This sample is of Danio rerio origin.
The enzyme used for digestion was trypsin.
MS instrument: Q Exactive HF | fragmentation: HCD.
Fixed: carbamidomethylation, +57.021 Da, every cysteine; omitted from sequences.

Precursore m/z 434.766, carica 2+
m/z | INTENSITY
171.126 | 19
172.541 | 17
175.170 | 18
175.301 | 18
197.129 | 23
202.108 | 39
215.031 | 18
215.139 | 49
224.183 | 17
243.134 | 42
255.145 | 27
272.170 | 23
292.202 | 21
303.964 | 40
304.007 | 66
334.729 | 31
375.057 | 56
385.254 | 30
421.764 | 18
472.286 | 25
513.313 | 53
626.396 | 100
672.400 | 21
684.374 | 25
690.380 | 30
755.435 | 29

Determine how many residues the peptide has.
A total of 7 residues.

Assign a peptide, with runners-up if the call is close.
{"LEIQLPR": "99%"}

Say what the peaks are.
215.14 a2+ | 243.13 b2+ | 255.15 y2-NH3+ | 272.17 y2+ | 385.25 y3+ | 513.31 y4+ | 626.40 y5+ | 755.44 y6+